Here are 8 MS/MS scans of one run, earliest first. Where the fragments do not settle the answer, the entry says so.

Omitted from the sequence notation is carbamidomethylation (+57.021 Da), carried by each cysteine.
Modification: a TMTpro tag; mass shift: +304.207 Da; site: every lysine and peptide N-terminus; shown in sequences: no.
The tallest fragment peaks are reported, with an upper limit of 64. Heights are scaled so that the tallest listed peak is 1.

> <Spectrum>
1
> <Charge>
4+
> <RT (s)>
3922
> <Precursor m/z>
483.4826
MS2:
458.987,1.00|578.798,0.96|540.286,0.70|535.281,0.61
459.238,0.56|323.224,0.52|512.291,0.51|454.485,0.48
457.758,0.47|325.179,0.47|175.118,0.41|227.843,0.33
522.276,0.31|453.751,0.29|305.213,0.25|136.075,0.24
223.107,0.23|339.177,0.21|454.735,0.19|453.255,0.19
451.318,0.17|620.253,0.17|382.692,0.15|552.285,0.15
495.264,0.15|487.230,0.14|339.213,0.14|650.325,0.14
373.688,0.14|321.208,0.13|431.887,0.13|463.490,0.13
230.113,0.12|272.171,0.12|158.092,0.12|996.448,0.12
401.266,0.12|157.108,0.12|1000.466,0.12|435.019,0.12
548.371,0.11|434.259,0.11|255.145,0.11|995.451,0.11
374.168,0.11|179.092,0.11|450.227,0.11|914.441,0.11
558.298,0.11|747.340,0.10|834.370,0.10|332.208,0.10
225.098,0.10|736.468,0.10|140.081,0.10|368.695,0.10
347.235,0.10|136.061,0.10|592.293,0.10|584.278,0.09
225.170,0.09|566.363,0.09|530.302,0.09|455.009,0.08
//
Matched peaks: 305.213 is intact tag | 434.259 is b1 | 451.318 is y1 | 458.987 is parent-H3PO4⁴⁺ | 459.238 is parent-H3PO4⁴⁺ 13C | 535.281 is y6²⁺ | 548.371 is y2 | 578.798 is y7²⁺
Sequence: ES[+79.9663]SSSRS[+79.9663]PTPK (unlikely, 20%) / ESS[+79.9663]SSRS[+79.9663]PTPK (unlikely, 15%) / ESSS[+79.9663]SRS[+79.9663]PTPK (unlikely, 10%) / ES[+79.9663]SSSRSPT[+79.9663]PK (unlikely, 5%) / anything else (possible, 50%)

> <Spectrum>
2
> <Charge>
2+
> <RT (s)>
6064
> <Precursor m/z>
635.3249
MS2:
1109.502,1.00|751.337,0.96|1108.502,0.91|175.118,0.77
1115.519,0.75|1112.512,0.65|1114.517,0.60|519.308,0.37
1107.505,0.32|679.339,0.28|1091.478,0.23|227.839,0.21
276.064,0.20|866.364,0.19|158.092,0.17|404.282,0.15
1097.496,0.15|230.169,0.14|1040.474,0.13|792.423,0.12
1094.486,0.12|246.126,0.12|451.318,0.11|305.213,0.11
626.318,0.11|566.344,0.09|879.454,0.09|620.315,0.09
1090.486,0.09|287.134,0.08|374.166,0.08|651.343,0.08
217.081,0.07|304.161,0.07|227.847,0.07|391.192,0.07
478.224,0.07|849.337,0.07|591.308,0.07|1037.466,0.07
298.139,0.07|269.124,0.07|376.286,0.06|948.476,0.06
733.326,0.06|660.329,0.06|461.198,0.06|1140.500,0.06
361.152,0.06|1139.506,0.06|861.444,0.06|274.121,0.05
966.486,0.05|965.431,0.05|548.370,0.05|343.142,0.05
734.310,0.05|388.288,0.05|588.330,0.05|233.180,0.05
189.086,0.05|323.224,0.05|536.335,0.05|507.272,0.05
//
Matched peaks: 158.092 is y1-NH3 | 175.118 is y1 | 287.134 is y2-NH3 | 304.161 is y2 | 305.213 is intact tag | 343.142 is CLS-H2O internal | 361.152 is CLS internal | 374.166 is y3-NH3 | 376.286 is a1 | 391.192 is y3 | 404.282 is b1 | 461.198 is y4-NH3 | 478.224 is y4 | 519.308 is b2 | 591.308 is y5 | 626.318 is parent-H2O²⁺ | 651.343 is a3 | 679.339 is b3 | 733.326 is y6-H2O | 734.310 is y6-NH3 | 751.337 is y6 | 792.423 is b4 | 849.337 is y7-NH3 | 861.444 is b5-H2O | 866.364 is y7 | 879.454 is b5 | 948.476 is b6-H2O | 966.486 is b6
Sequence: VDCLSSER (confident, 99%)
Error: -0.2 ppm
Order not fixed by the main ion series: none

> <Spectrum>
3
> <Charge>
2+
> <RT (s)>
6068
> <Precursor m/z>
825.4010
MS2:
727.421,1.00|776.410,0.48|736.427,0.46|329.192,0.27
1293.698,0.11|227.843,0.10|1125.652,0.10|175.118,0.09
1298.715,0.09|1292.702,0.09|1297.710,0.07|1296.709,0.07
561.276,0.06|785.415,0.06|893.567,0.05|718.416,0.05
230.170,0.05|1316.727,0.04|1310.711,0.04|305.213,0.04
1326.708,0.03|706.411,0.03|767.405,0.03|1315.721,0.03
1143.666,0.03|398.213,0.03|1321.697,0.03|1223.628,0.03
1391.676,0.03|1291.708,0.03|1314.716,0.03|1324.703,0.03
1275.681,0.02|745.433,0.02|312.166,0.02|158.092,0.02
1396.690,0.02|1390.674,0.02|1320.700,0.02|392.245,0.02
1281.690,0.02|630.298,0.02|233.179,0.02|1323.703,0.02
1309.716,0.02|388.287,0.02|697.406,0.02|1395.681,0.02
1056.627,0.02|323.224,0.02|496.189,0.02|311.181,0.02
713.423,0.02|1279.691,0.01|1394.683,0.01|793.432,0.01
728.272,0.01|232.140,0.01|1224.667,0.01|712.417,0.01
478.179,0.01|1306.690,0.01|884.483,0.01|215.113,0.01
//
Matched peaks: 158.092 is y1-NH3 | 175.118 is y1 | 215.113 is y2-NH3 | 232.140 is y2 | 305.213 is intact tag | 311.181 is y3-H2O | 312.166 is y3-NH3 | 329.192 is y3 | 392.245 is b1 | 398.213 is y4-H3PO4 | 478.179 is y4-H2O | 496.189 is y4 | 561.276 is y5-H3PO4 | 728.272 is y6-H3PO4 | 776.410 is parent-H3PO4²⁺ | 893.567 is b3-H3PO4 | 1056.627 is b4-H3PO4 | 1223.628 is b5-H3PO4
Sequence: SKS[+79.9663]YS[+79.9663]PGR (probable, 95%)
Error: +0.1 ppm
Order not fixed by the main ion series: K2-Y4

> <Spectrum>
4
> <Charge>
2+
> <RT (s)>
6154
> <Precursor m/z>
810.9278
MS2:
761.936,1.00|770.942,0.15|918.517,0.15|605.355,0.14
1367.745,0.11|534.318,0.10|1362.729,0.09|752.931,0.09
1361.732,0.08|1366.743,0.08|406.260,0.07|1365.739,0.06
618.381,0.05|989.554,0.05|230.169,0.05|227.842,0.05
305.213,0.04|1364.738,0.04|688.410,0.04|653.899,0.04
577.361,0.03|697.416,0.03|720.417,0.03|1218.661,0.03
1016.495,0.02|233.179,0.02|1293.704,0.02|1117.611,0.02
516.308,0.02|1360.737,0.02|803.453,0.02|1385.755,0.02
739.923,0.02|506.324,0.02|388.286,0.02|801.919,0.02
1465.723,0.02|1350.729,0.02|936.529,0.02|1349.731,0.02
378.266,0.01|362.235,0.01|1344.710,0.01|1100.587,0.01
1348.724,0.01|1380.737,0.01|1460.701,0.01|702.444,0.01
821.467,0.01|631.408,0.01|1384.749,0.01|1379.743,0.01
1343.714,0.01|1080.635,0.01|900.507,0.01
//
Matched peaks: 305.213 is intact tag | 378.266 is a1 | 406.260 is b1 | 506.324 is a2 | 516.308 is b2-H2O | 534.318 is b2 | 577.361 is a3 | 605.355 is b3 | 618.381 is b6²⁺ | 631.408 is PTK internal | 653.899 is b7²⁺ | 688.410 is b8-H3PO4²⁺ | 702.444 is APTK internal | 720.417 is y4-H3PO4 | 761.936 is parent-H3PO4²⁺ | 801.919 is parent-H2O²⁺ | 803.453 is b5 | 821.467 is y5-H3PO4 | 918.517 is y6-H3PO4 | 989.554 is y7-H3PO4 | 1016.495 is y6 | 1117.611 is y8-H3PO4
Sequence: TQAPTKAS[+79.9663]E (confident, 99%)
Error: -0.4 ppm
Order not fixed by the main ion series: P4-T5, S8-E9

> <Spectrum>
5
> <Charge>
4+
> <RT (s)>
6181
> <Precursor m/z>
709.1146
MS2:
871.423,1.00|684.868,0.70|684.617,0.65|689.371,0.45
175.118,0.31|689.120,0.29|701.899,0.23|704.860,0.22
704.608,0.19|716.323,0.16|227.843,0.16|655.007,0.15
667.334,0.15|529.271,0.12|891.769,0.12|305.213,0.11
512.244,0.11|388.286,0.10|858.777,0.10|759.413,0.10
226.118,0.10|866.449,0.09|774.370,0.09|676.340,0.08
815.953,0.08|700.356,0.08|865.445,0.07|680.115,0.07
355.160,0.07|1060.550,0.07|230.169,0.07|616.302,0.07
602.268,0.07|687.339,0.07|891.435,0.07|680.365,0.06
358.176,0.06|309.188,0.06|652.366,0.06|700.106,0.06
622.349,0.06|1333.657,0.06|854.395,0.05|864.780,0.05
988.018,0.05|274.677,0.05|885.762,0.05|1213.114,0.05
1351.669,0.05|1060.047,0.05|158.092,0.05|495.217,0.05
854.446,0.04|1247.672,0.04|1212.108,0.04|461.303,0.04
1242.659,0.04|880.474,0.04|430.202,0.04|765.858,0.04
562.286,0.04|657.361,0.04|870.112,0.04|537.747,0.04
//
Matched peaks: 158.092 is y1-NH3 | 175.118 is y1 | 226.118 is PQ internal | 274.677 is b2²⁺ | 305.213 is intact tag | 309.188 is b3-H3PO4²⁺ | 355.160 is PQE internal | 358.176 is b3²⁺ | 430.202 is b5²⁺ | 512.244 is y4-NH3 | 529.271 is y4 | 537.747 is b7²⁺ | 602.268 is b8²⁺ | 616.302 is y5 | 652.366 is y9²⁺ | 655.007 is b12³⁺ | 667.334 is b10-H3PO4²⁺ | 684.617 is parent-H3PO4⁴⁺ | 684.868 is parent-H3PO4⁴⁺ 13C | 687.339 is y6 | 701.899 is y10²⁺ | 704.608 is parent-H2O⁴⁺ | 704.860 is parent-NH3⁴⁺ | 716.323 is b10²⁺ | 759.413 is y11²⁺ | 765.858 is b11²⁺ | 774.370 is y7 | 815.953 is y12²⁺ | 854.395 is y8-NH3 | 871.423 is y8 | 880.474 is y13²⁺ | 988.018 is y15²⁺ | 1060.047 is y17²⁺ | 1060.550 is y17²⁺ 13C | 1333.657 is b10-H3PO4
Sequence: SRS[+79.9663]GSSQELDVKPSASPQER (likely, 75%) / S[+79.9663]RSGSSQELDVKPSASPQER (unlikely, 15%) / SRSGS[+79.9663]SQELDVKPSASPQER (unlikely, 5%)

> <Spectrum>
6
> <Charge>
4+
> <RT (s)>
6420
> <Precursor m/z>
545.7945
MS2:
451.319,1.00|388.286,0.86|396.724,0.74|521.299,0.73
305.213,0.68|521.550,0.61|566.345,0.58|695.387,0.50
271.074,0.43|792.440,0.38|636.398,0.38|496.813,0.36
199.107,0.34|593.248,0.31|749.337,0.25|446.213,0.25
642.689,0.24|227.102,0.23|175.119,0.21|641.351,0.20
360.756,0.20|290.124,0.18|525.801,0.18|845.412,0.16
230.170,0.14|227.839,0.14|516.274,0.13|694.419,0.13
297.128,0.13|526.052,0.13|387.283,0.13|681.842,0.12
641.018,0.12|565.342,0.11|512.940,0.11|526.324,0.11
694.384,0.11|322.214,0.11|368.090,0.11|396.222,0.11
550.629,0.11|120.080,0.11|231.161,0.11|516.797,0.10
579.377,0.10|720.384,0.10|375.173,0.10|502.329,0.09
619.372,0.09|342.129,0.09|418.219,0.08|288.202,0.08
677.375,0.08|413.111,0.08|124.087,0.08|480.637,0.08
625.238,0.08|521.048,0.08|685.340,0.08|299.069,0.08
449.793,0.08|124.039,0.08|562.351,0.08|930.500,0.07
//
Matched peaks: 231.161 is b1²⁺ | 305.213 is intact tag | 322.214 is b3-H3PO4²⁺ | 360.756 is y3²⁺ | 451.319 is y1 | 516.274 is b7-H3PO4²⁺ | 521.299 is parent-H3PO4⁴⁺ | 521.550 is parent-H3PO4⁴⁺ 13C | 526.324 is y6²⁺ | 681.842 is b10-H3PO4²⁺ | 720.384 is y10²⁺
Sequence: RLS[+79.9663]SGEDTTELRK (probable, 85%) / anything else (unlikely, 15%)
Error: -0.3 ppm
Order not fixed by the main ion series: L2-S3, S4-D7, T8-E10, L11-R12

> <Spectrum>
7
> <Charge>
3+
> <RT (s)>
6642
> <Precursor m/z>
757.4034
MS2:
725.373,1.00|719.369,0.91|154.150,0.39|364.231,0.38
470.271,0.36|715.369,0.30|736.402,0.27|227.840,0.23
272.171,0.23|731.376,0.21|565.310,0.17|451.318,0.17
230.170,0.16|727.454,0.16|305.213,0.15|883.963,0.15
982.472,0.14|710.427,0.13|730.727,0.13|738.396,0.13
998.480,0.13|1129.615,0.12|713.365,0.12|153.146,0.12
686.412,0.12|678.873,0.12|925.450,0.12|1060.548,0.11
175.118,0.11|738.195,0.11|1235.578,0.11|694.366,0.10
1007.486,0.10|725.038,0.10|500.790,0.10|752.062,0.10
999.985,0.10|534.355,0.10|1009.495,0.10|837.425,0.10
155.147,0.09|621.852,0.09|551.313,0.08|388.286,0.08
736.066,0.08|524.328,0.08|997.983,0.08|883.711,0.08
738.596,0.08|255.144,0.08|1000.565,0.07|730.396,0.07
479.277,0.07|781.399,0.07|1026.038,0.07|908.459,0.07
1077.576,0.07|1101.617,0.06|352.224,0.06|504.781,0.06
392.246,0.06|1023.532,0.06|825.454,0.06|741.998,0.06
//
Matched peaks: 305.213 is intact tag | 352.224 is b3²⁺ | 451.318 is y1 | 500.790 is b6²⁺ | 534.355 is y2-CH4SO | 565.310 is b7²⁺ | 621.852 is b8²⁺ | 678.873 is b9²⁺ | 686.412 is b3-NH3 | 736.066 is parent-CH4SO³⁺ | 1000.565 is b6 | 1077.576 is y7-CH4SO | 1101.617 is a7 | 1129.615 is b7
Sequence: RIEPAEELNSNDM[+15.9949]K (probable, 90%)
Error: +0.6 ppm
Order not fixed by the main ion series: R1-E3, P4-E6, S10-M13

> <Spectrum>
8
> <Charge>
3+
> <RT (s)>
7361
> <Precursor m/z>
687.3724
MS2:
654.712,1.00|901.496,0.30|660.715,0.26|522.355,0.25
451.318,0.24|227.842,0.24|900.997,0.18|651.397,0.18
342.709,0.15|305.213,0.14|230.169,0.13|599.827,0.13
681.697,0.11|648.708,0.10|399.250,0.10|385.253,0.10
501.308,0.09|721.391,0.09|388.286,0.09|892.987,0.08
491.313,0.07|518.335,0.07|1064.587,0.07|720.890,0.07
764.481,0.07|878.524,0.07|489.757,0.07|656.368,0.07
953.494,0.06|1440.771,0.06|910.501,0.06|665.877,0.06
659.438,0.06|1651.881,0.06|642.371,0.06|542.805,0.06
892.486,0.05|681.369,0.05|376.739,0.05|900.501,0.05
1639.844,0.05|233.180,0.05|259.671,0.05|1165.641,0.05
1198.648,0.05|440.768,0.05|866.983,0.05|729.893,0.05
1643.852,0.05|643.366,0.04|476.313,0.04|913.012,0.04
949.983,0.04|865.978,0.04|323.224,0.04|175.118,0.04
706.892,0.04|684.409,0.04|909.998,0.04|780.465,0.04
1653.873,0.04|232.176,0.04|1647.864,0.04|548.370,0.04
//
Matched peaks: 259.671 is b2²⁺ | 305.213 is intact tag | 342.709 is b4-H3PO4²⁺ | 399.250 is b5-H3PO4²⁺ | 451.318 is y1 | 489.757 is b6-H2O²⁺ | 501.308 is b2-NH3 | 518.335 is b2 | 522.355 is y2 | 542.805 is b8-H3PO4²⁺ | 599.827 is b9-H3PO4²⁺ | 651.397 is y3 | 654.712 is parent-H3PO4³⁺ | 656.368 is b10-H3PO4²⁺ | 681.369 is parent-H2O³⁺ | 681.697 is parent-NH3³⁺ | 684.409 is b4-H3PO4 | 720.890 is b11-H3PO4²⁺ | 721.391 is b11-H3PO4²⁺ 13C | 764.481 is y4 | 878.524 is y5 | 1064.587 is y7 | 1165.641 is y8 | 1198.648 is b9-H3PO4 | 1440.771 is b11-H3PO4
Sequence: GRPS[+79.9663]LTGENLEAK (confident, 99%)
Error: -0.3 ppm
Order not fixed by the main ion series: G1-R2, P3-L5, G7-E8

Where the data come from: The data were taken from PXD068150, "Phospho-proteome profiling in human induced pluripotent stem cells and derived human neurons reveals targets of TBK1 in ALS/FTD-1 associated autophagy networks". The material is from Homo sapiens. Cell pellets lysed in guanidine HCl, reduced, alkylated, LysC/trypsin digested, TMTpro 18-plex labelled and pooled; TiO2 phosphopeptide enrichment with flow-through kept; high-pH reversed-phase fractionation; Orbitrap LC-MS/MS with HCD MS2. Conditions of this sample: method: TMTpro 18-plex, Orbitrap HCD MS2. Protease used: trypsin. Peptide fragmentation: HCD.